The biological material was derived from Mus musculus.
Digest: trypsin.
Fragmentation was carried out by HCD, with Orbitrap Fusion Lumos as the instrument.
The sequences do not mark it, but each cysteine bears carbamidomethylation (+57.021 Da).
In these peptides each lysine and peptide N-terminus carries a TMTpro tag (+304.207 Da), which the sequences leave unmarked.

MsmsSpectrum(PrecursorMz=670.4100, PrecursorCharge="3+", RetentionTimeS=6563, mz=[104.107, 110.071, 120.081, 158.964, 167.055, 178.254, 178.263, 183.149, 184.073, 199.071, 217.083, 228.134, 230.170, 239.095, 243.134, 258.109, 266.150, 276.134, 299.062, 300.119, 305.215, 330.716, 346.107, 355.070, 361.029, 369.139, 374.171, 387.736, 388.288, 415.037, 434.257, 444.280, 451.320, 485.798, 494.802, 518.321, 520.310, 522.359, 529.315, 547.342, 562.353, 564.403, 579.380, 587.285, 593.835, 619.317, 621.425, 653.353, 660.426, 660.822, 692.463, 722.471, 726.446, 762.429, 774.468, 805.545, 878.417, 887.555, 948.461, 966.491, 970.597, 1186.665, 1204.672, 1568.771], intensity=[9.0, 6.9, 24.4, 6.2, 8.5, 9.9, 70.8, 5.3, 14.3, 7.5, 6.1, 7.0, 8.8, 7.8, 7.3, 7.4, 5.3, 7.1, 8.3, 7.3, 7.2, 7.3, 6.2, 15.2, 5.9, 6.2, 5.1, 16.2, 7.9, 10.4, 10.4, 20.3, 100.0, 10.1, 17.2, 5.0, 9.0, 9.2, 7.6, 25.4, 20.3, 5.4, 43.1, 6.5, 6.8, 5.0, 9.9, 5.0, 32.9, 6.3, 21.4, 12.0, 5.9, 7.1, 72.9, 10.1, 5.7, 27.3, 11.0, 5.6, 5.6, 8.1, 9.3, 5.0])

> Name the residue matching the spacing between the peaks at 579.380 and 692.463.
Here the gap is 113.083, a match for leucine or isoleucine (L/I) with its residue mass of 113.084.

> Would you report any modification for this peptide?
No.

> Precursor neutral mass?
2008.208 Da, where the mass equals 3 times (m/z − 1.00728).

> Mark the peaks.
451.320 y1
579.380 y2
692.463 y3
805.545 y4
434.257 b1
547.342 b2
660.426 b3
774.468 b4
887.555 b5
1204.672 b8
562.353 y2-NH3
970.597 b6-H2O
1186.665 b8-H2O
199.071 internal-SE-H2O
217.083 internal-SE
228.134 internal-LN
243.134 internal-EL
305.215 whole tag

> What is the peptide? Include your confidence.
* EILNLTSELLQK, 99%

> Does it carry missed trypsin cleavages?
No missed sites.

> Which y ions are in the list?
y1, y2, y3 and y4.

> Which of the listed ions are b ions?
b1, b2, b3, b4, b5 and b8.

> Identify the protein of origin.
Actin-histidine N-methyltransferase (Setd3, Q91WC0), residues 24 to 35.